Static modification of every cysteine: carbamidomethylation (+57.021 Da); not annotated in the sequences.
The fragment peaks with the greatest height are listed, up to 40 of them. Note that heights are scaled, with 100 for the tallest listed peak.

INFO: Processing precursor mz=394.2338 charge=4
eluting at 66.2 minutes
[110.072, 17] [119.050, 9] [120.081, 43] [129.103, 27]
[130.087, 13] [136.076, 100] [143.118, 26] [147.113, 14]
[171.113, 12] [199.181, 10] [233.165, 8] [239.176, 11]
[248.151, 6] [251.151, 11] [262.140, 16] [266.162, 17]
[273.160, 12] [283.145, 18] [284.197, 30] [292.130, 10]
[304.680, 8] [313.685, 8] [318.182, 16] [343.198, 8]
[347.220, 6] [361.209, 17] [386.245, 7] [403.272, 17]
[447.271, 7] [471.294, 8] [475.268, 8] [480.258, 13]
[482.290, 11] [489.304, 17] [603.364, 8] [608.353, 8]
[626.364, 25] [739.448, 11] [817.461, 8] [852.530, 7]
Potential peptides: {"LGLFYQLLHKVDK": "99%"}
Theoretical neutral mass: 1572.9028 Da | Precursor error: +2.1 ppm | Cleavages seen: 9 of 12 | From protein: 2-hydroxyacyl-CoA lyase 2 (ILVBL, A1L0T0) | Precursor neutral mass: 1572.906 Da | Order not fixed by the main ion series: L1-G2, F4-Q6
Matched peaks: 147.11: y1+, 262.14: y2+, 361.21: y3+, 489.30: y4+, 626.36: y5+, 313.69: y5++, 739.45: y6+, 852.53: y7+, 171.11: b2+, 284.20: b3+, 129.10: y1-H2O+, 130.09: y1-NH3+, 343.20: y3-H2O+, 471.29: y4-H2O+, 608.35: y5-H2O+, 304.68: y5-H2O++, 482.29: y8-NH3++, 817.46: b7-H2O+, 143.12: a2+, 251.15: int. LH, 266.16: int. HK, 292.13: int. YQ, 318.18: int. GLF, 480.26: int. HKVD, 110.07: H immonium, 120.08: F immonium, 136.08: Y immonium

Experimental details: Species of origin: Homo sapiens. The digestion used trypsin. MS/MS fragmentation: HCD.